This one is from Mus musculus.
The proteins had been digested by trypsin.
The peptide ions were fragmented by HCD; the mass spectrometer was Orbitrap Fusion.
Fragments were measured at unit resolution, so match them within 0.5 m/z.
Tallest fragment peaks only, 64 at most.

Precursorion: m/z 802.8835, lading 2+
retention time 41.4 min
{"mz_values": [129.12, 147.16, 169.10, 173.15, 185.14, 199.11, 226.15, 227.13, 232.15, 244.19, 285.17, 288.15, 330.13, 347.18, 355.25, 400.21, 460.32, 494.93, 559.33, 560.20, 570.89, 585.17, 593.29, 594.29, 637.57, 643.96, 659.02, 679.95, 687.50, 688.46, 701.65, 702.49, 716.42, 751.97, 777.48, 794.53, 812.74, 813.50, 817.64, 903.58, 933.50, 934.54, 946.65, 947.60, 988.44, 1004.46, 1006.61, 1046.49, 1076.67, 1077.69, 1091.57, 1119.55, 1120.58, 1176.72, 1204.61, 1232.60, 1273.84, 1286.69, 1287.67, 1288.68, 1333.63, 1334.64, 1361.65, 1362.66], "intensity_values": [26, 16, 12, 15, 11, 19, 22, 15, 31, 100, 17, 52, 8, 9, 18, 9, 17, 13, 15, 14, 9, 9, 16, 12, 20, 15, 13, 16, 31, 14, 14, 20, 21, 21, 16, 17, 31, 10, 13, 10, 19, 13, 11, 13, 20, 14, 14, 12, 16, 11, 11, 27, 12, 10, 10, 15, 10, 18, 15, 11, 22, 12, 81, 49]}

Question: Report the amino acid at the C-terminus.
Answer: It is lysine (K).

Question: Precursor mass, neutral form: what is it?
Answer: (m/z − 1.00728) × 2 = 1603.752 Da.

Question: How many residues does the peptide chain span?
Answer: Its length is 14 residues.

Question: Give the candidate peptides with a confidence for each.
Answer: MDRGVSMPNMLEPK (confident, 99%)

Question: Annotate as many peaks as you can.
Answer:
129.12  y1-H2O
147.16  y1
226.15  y2-H2O
244.19  y2
355.25  y3-H2O
460.32  b4
494.93  b9++
559.33  b5
679.95  y12++
777.48  b7
988.44  b9
1046.49  y9
1091.57  a10
1119.55  b10
1120.58  b10 iso1
1204.61  a11
1232.60  b11
1333.63  a12
1361.65  b12
1362.66  b12 iso1

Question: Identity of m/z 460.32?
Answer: m/z 460.32: b4, the first 4 residues (MDRG), charge 1+.

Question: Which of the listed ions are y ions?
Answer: y1, y2, y9 and y12.